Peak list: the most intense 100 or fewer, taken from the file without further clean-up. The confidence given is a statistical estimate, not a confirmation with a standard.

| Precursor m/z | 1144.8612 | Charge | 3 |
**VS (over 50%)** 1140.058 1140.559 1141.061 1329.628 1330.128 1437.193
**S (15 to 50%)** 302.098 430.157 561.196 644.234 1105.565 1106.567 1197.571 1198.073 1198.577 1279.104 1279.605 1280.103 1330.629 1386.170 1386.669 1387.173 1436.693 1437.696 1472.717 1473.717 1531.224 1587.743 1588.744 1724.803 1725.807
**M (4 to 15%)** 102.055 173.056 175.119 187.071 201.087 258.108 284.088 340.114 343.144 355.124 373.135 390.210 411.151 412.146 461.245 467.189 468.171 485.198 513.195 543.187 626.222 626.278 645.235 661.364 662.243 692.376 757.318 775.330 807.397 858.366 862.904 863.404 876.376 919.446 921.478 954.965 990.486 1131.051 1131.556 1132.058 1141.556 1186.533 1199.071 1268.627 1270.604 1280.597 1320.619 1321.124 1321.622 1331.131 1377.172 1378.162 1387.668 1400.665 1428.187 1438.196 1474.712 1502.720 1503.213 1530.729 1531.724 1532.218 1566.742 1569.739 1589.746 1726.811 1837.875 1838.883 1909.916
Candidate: DGEAGMTLTYDPTTAALHN(deam)GFYPSPYSIATNR (confidence 0.99)
Modifications: deamidation on N19
Precursor mass error: +0.0 ppm
Order taken from the database: D1-G2, P12-T14, G20-F21, P23-S24, P25-Y26, S27-I28, T30-N31
Identified fragments: 175.119 y1 | 390.210 y3 | 461.245 y4 | 661.364 y6 | 921.478 y8 | 1105.565 y10 | 1268.627 y11 | 1472.717 y13 | 1587.743 y14 | 1724.803 y15 | 862.904 y15²⁺ | 1837.875 y16 | 919.446 y16²⁺ | 954.965 y17²⁺ | 990.486 y18²⁺ | 1140.058 y21²⁺ | 1197.571 y22²⁺ | 1279.104 y23²⁺ | 1329.628 y24²⁺ | 1386.170 y25²⁺ | 1436.693 y26²⁺ | 1530.729 y28²⁺ | 173.056 b2 | 302.098 b3 | 373.135 b4 | 430.157 b5 | 561.196 b6 | 662.243 b7 | 775.330 b8 | 876.376 b9 | 807.397 y7-NH3 | 1569.739 y14-H2O | 1131.051 y21-H2O²⁺ | 1320.619 y24-H2O²⁺ | 1377.172 y25-H2O²⁺ | 1428.187 y26-NH3²⁺ | 284.088 b3-H2O | 355.124 b4-H2O | 412.146 b5-H2O | 543.187 b6-H2O | 644.234 b7-H2O | 757.318 b8-H2O | 858.366 b9-H2O | 187.071 GE internal | 201.087 EA internal | 258.108 GEA internal | 102.055 E immonium | 645.235 b7-H2O 13C | 863.404 y15²⁺ 13C | 1106.567 y10 13C | 1131.556 y21-H2O²⁺ 13C | 1132.058 y21-H2O²⁺ 13C2 | 1140.559 y21²⁺ 13C | 1141.061 y21²⁺ 13C2 | 1141.556 y21²⁺ 13C3 | 1198.073 y22²⁺ 13C | 1198.577 y22²⁺ 13C2 | 1199.071 y22²⁺ 13C3 | 1279.605 y23²⁺ 13C | 1280.103 y23²⁺ 13C2 | 1280.597 y23²⁺ 13C3 | 1321.124 y24-H2O²⁺ 13C | 1321.622 y24-H2O²⁺ 13C2 | 1330.128 y24²⁺ 13C | 1330.629 y24²⁺ 13C2 | 1331.131 y24²⁺ 13C3 | 1386.669 y25²⁺ 13C | 1387.173 y25²⁺ 13C2 | 1387.668 y25²⁺ 13C3 | 1437.193 y26²⁺ 13C | 1437.696 y26²⁺ 13C2 | 1438.196 y26²⁺ 13C3 | 1473.717 y13 13C | 1474.712 y13 13C2 | 1531.224 y28²⁺ 13C | 1531.724 y28²⁺ 13C2 | 1532.218 y28²⁺ 13C3 | 1588.744 y14 13C | 1589.746 y14 13C2 | 1725.807 y15 13C | 1726.811 y15 13C2 | 1838.883 y16 13C

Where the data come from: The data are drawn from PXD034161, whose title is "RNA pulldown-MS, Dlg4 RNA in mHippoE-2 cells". Species: Mus musculus. Experimental condition: strain: mHippoE-2; material: hippocampal cell line lysate; extract: RNA pulldown, streptavidin-agarose, biotin elution. Proteins were subjected to digestion with trypsin. What were the spectra measured on? Q Exactive HF.